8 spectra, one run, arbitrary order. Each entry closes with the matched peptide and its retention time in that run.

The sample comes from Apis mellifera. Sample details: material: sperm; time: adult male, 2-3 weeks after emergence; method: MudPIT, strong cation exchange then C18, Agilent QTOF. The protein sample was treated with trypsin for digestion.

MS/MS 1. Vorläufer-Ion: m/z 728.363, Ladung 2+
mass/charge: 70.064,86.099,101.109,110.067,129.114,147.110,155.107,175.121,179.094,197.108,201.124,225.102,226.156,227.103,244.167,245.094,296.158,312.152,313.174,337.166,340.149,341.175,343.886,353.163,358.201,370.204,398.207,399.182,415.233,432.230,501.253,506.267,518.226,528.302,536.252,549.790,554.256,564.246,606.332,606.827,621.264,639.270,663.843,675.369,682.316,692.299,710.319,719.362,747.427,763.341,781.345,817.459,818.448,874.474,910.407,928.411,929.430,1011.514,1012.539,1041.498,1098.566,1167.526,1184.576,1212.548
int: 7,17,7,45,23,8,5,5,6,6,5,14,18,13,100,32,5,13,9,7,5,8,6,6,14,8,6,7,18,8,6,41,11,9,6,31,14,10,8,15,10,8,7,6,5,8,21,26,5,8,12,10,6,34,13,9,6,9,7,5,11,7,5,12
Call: EDISHGAAFLGNPK, high
Peak annotations:
70.064	immonium P
86.099	immonium L/I
101.109	immonium K
147.110	y1
201.124	internal IS
226.156	y2-18
244.167	y2
337.166	internal HGAA
340.149	b3-18
341.175	y3-17
358.201	y3
398.207	y4-17
415.233	y4
506.267	y10(2+)
528.302	y5
549.790	y11(2+)
564.246	b5-18
606.332	y12(2+)
621.264	b6-18
639.270	b6
663.843	y13(2+)
675.369	y6
682.316	a7
692.299	b7-18
710.319	b7
719.362	parent-18(2+)
763.341	b8-18
781.345	b8
817.459	y8
874.474	y9
910.407	b9-18
928.411	b9
1011.514	y10
1041.498	b10
1098.566	y11
1184.576	a12
1212.548	b12
RT (min): 13.3

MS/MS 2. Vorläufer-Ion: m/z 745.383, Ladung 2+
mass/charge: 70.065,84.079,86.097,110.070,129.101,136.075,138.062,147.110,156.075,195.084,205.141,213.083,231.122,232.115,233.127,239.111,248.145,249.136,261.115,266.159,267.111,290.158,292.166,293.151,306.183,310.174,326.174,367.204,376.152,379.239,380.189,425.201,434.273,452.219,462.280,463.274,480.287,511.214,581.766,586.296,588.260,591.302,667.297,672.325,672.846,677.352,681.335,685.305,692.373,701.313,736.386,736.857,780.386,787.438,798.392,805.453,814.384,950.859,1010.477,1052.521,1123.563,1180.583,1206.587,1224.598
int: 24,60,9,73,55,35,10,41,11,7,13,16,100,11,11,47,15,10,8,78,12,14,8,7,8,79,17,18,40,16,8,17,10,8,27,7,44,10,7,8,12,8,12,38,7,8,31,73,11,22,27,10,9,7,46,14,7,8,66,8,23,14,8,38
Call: KHTLPDLPYDYK, high
Peak annotations:
70.065	immonium P
84.079	immonium K-17
86.097	immonium L/I
110.070	immonium H
129.101	y1-18
136.075	immonium Y
147.110	y1
213.083	internal PD
239.111	internal HT
248.145	b2-18
249.136	b2-17
266.159	b2
292.166	y2-18
293.151	y2-17
310.174	y2
367.204	b3
376.152	internal PYD
425.201	y3
462.280	b4-18
463.274	b4-17
480.287	b4
588.260	y4
667.297	y5-18
672.325	b11(2+)
681.335	y11(2+)
685.305	y5
692.373	b6
701.313	internal PDLPYD
736.386	parent-18(2+)
736.857	parent-17(2+)
780.386	y6-18
787.438	b7-18
798.392	y6
805.453	b7
1010.477	y8
1123.563	y9
1180.583	b10
1206.587	y10-18
1224.598	y10
RT (min): 12.5

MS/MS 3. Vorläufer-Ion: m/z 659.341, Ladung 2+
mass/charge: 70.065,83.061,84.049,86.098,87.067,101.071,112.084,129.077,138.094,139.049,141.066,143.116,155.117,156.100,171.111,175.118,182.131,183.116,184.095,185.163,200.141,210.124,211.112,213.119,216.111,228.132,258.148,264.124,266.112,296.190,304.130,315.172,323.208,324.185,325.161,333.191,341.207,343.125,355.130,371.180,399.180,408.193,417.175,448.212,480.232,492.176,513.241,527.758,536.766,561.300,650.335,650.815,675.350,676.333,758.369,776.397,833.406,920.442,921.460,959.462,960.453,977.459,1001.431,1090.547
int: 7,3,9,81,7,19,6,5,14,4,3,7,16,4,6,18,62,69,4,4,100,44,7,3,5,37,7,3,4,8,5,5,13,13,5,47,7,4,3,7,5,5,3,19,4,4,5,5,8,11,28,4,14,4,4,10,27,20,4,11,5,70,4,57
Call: QVIGSGTNLDSAR, high
Peak annotations:
86.098	immonium L/I
101.071	a1
112.084	immonium R-17
143.116	internal IG-28
171.111	internal IG
175.118	y1
200.141	a2
210.124	b2-18
211.112	b2-17
228.132	b2
258.148	internal IGS
315.172	y3-18
323.208	b3-18
324.185	b3-17
333.191	y3
408.193	y8-18(2+)
448.212	y4
480.232	y10-18(2+)
536.766	y11-18(2+)
561.300	y5
650.335	parent-18(2+)
650.815	parent-17(2+)
675.350	y6
758.369	y7-18
776.397	y7
833.406	y8
920.442	y9
921.460	y9+i
959.462	y10-18
960.453	y10-17
977.459	y10
1090.547	y11
RT (min): 9.9

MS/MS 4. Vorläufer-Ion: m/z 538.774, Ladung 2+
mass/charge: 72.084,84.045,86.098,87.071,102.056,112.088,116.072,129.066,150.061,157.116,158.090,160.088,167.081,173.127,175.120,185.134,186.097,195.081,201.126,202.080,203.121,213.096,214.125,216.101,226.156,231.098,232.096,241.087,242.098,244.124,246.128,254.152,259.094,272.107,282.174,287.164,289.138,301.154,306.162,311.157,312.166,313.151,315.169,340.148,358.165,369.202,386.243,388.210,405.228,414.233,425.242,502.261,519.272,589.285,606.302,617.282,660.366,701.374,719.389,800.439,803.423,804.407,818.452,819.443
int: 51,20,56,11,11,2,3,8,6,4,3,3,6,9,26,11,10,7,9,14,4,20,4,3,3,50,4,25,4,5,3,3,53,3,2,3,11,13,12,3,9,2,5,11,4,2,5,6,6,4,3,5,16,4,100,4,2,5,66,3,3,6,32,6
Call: EEVLSNVMR, high
Peak annotations:
84.045	immonium E-18
86.098	immonium L/I
102.056	a1
112.088	immonium R-17
158.090	y1-17
173.127	internal LS-28
175.120	y1
201.126	internal LS
202.080	internal SN
231.098	a2
241.087	b2-18
259.094	b2
289.138	y2-17
301.154	internal SNV
306.162	y2
315.169	internal LSN
340.148	b3-18
358.165	b3
388.210	y3-17
405.228	y3
414.233	internal VLSN
519.272	y4
589.285	y5-17
606.302	y5
701.374	y6-18
719.389	y6
800.439	y7-18
818.452	y7
819.443	y7+i
RT (min): 12.0

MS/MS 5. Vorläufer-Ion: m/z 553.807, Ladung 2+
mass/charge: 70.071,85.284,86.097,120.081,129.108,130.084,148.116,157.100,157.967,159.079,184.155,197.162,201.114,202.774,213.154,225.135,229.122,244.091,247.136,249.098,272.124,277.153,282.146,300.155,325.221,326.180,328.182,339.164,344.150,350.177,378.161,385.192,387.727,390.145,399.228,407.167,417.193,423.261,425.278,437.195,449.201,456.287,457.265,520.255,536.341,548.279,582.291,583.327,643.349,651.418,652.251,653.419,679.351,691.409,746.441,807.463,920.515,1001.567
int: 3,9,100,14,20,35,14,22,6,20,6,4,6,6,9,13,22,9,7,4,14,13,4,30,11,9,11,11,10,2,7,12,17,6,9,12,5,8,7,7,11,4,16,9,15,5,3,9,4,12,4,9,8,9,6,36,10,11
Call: DAIGVDLYLK, high
Peak annotations:
86.097	immonium L/I
130.084	y1-17
159.079	a2
272.124	internal GVD
282.146	b3-18
300.155	b3
326.180	y5(2+)
328.182	internal VDL
339.164	b4-18
423.261	y3
536.341	y4
807.463	y7
920.515	y8
RT (min): 21.3

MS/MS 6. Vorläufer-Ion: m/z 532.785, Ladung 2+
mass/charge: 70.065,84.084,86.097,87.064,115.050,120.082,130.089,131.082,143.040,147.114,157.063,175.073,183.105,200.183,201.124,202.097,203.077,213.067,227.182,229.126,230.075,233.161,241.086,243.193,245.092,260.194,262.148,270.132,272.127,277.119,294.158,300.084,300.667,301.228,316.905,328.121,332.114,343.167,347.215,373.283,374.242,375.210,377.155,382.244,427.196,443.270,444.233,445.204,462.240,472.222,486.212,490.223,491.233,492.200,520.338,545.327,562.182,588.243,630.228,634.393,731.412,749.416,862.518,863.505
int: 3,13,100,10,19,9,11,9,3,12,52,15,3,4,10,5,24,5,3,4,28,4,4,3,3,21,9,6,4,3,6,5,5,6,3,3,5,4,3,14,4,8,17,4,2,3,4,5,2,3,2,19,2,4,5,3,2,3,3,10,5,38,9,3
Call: SDIDNFLLK, high
Peak annotations:
86.097	immonium L/I
120.082	immonium F
130.089	y1-17
147.114	y1
175.073	a2
230.075	internal DN
260.194	y2
373.283	y3
374.242	internal FLL
375.210	y6(2+)
490.223	internal IDNF
491.233	internal IDNF+i
520.338	y4
634.393	y5
731.412	y6-18
749.416	y6
862.518	y7
RT (min): 19.5

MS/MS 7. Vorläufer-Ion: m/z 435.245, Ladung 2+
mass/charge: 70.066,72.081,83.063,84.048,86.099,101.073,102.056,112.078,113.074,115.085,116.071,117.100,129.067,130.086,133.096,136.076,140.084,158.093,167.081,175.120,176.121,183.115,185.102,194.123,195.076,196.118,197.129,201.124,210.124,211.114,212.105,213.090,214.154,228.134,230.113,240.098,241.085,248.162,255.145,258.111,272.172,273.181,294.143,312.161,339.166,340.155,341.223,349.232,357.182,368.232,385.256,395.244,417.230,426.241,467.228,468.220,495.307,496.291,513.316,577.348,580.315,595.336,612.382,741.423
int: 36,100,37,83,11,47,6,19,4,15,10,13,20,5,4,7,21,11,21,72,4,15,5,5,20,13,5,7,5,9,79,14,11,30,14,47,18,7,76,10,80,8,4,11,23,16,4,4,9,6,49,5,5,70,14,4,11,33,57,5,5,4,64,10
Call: QEVQLPR, high
Peak annotations:
70.066	immonium P
72.081	immonium V
86.099	immonium L/I
101.073	a1
102.056	immonium E
158.093	y1-17
175.120	y1
176.121	y1+i
228.134	internal VQ
230.113	a2
240.098	b2-18
241.085	b2-17
255.145	y2-17
258.111	b2
272.172	y2
273.181	y2+i
339.166	b3-18
340.155	b3-17
341.223	internal VQL
357.182	b3
368.232	y3-17
385.256	y3
426.241	parent-18(2+)
467.228	b4-18
468.220	b4-17
495.307	y4-18
496.291	y4-17
513.316	y4
580.315	b5-18
612.382	y5
741.423	y6
RT (min): 7.4

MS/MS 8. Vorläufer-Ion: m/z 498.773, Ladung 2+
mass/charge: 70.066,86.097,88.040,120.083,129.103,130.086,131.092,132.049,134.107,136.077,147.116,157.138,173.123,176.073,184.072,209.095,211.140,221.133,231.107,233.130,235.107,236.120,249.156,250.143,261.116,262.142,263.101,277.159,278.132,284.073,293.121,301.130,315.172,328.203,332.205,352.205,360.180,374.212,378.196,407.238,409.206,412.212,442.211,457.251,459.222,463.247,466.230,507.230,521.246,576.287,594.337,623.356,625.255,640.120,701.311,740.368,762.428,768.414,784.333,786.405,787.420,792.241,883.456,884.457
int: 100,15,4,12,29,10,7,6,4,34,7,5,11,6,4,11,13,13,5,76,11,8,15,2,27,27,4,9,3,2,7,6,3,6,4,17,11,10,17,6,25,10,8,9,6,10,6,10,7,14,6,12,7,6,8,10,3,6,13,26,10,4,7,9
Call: LPYLTFDK, high
Peak annotations:
70.066	immonium P
86.097	immonium L/I
88.040	immonium D
120.083	immonium F
129.103	y1-18
130.086	y1-17
136.077	immonium Y
147.116	y1
211.140	b2
262.142	y2
374.212	b3
409.206	y3
623.356	y5
768.414	y6-18
786.405	y6
787.420	y6+i
883.456	y7
RT (min): 19.5